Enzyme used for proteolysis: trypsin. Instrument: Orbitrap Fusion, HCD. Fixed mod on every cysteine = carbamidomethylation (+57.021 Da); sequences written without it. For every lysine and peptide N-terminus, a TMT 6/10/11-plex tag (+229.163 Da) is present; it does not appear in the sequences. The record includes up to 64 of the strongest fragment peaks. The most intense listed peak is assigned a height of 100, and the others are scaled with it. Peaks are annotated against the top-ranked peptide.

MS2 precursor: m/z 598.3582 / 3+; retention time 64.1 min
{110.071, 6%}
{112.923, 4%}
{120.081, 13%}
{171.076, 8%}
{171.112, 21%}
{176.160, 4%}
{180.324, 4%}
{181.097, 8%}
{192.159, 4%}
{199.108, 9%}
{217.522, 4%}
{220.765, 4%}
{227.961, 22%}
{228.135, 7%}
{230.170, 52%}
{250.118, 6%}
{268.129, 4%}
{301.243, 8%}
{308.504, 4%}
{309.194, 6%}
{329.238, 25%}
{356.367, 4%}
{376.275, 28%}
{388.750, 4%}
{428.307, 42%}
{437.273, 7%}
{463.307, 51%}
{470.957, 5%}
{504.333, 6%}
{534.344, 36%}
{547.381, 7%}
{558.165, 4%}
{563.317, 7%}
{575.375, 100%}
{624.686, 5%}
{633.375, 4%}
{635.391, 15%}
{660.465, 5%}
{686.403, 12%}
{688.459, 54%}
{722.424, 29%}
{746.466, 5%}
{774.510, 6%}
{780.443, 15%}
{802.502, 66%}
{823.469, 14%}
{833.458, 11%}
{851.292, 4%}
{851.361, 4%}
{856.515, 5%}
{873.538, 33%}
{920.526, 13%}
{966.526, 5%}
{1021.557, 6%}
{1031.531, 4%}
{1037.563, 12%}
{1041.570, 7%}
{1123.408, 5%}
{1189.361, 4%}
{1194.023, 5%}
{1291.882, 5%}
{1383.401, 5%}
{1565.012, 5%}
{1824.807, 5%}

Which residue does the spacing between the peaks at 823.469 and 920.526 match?
The gap is 97.057, which matches proline (P), residue mass 97.053.

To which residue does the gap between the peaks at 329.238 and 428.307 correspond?
The observed gap, 99.069, agrees with the residue mass of valine (V), 99.068.

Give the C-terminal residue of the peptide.
It is lysine (K).

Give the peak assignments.
376.275 -> y1, 463.307 -> y2, 534.344 -> y3, 635.391 -> y4, 722.424 -> y5, 823.469 -> y6, 920.526 -> y7, 329.238 -> b1, 428.307 -> b2, 575.375 -> b3, 688.459 -> b4, 802.502 -> b5, 873.538 -> b6, 309.194 -> y4-18^2, 856.515 -> b6-17, 301.243 -> a1, 547.381 -> a3, 660.465 -> a4, 774.510 -> a5, 171.112 -> int. PT-28, 181.097 -> int. PT-18, 199.108 -> int. PT, 228.135 -> int. IN, 120.081 -> imm F, 230.170 -> intact tag

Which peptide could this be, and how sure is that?
- VVFINAPTSTASK | 99%

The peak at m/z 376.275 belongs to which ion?
The peak at m/z 376.275 is assigned to y1, which represents the last residue (K), charge 1+.

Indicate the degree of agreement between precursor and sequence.
Calculated m/z: 598.3573; error: +1.5 ppm.

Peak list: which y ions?
y1, y2, y3, y4, y5, y6 and y7.